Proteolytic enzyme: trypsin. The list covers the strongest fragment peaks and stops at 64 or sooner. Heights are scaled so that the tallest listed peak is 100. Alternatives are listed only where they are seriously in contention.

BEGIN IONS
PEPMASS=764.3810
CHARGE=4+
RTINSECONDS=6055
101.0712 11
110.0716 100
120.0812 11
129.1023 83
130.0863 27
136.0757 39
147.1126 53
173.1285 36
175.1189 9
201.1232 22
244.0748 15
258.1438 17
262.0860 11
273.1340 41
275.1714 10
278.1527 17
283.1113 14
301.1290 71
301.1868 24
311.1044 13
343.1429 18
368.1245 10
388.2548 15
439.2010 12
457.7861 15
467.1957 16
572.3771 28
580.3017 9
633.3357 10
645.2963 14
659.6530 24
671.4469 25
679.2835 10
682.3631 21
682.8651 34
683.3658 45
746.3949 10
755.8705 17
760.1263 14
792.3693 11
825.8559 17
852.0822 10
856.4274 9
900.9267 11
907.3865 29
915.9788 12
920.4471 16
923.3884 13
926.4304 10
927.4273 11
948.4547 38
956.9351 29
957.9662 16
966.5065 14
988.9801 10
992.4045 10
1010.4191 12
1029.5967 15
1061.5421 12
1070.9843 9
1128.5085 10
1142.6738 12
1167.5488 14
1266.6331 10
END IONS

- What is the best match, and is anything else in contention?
  HYTVGSYDSLTSHSDYVIDDKVAILQK
Estimated confidence: near certain, 99%

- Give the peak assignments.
  - immonium Q, 101.07
- immonium H, 110.07
- y1-H2O, 129.10
- y1-NH3, 130.09
- immonium Y, 136.08
- y1, 147.11
- int. TV-CO, 173.13
- int. TV, 201.12
- y2-NH3, 258.14
- a2, 273.13
- y2, 275.17
- b2, 301.13
- y3, 388.25
- y8++, 457.79
- y5, 572.38
- b6, 645.30
- y6, 671.45
- y18+++, 682.36
- precursor-NH3++++, 760.13
- b15++, 825.86
- y23+++, 852.08
- b16++, 907.39
- y16++, 915.98
- b8, 923.39
- y17++, 966.51
- b9-H2O, 992.40
- b9, 1010.42
- y9, 1029.60
- b19++, 1070.98
- y10, 1142.67

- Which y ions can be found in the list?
  y1, y2, y3, y5, y6, y8, y9, y10, y16, y17, y18 and y23.

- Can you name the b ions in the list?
  b2, b6, b8, b9, b15, b16 and b19.

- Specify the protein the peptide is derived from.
  SH3 and multiple ankyrin repeat domains protein 3 (Shank3, Q4ACU6), residues 549 to 575.

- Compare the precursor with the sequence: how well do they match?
  The calculated m/z equals 764.3818; accordingly, the error equals -1.1 ppm.